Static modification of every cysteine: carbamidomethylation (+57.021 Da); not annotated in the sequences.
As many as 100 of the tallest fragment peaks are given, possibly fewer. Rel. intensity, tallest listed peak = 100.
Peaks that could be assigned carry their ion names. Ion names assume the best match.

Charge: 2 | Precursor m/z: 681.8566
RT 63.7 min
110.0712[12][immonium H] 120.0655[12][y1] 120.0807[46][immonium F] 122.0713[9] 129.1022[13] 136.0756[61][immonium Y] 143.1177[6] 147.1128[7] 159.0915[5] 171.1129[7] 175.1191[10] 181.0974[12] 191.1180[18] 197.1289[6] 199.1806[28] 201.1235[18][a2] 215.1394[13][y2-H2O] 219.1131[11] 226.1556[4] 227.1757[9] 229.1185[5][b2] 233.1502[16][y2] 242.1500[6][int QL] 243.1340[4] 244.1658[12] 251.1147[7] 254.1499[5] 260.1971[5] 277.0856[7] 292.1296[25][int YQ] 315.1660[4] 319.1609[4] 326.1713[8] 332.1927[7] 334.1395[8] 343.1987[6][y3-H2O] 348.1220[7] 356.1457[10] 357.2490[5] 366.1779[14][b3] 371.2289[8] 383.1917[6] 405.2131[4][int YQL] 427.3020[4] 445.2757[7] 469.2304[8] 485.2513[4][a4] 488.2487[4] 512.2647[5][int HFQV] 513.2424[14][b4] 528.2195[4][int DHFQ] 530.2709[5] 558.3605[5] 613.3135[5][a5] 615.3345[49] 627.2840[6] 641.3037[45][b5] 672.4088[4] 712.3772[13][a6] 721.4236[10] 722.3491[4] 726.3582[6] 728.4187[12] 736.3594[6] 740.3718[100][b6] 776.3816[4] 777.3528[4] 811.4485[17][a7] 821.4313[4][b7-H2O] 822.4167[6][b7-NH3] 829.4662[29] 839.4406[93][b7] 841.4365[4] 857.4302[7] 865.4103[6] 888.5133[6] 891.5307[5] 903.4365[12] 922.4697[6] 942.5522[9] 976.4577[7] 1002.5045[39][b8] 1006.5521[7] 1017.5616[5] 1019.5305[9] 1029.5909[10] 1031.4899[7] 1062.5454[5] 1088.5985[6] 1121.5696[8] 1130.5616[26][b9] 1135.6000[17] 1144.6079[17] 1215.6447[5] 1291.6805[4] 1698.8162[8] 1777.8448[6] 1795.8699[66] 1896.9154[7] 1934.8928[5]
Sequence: LDHFQVVYQLT - very strong
PTMs: none
Share of listed intensity explained: 47%
Bond coverage: 9 of 10
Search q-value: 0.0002
Measured neutral mass: 1361.699 Da
Termini: one end was not made by the enzyme
Residues whose order the peaks leave open: L1-D2

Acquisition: Digestion: trypsin. The mass spectrometer used for acquisition was Orbitrap Exploris 480.